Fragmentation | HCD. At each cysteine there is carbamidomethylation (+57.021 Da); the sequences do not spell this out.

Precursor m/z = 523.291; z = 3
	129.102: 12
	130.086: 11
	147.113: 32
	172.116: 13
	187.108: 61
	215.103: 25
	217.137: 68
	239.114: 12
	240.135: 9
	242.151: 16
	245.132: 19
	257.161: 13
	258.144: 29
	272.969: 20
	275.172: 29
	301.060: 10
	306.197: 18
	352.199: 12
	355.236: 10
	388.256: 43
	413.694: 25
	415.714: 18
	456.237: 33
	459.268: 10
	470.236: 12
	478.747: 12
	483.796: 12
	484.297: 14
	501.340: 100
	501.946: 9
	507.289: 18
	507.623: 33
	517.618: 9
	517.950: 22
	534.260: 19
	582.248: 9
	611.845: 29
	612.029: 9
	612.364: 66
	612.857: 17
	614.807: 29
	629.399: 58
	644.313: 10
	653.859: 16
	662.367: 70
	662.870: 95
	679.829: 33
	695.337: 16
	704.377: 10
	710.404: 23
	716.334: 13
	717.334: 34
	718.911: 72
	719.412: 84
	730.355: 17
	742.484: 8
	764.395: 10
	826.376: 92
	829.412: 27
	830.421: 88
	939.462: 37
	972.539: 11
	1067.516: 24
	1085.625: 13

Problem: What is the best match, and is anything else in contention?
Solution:
* MLTHLDDLQLIQK (confidence 99%)

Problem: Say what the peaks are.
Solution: 129.102 = y(1)-H2O | 130.086 = y(1)-NH3 | 147.113 = y(1) | 217.137 = a(2) | 239.114 = TH internal | 242.151 = LQ internal | 245.132 = b(2) | 257.161 = y(2)-H2O | 258.144 = y(2)-NH3 | 275.172 = y(2) | 352.199 = LTH internal | 355.236 = LQL internal | 388.256 = y(3) | 413.694 = b(7)++ | 470.236 = b(8)++ | 501.340 = y(4) | 517.618 = prec-NH3+++ | 534.260 = b(9)++ | 611.845 = y(10)++ | 629.399 = y(5) | 653.859 = y(11)-NH3++ | 662.367 = y(11)++ | 662.870 = y(11)++ isotope | 718.911 = y(12)++ | 719.412 = y(12)++ isotope | 742.484 = y(6) | 826.376 = b(7) | 939.462 = b(8) | 972.539 = y(8) | 1067.516 = b(9) | 1085.625 = y(9)

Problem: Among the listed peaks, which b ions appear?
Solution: b2, b7, b8 and b9.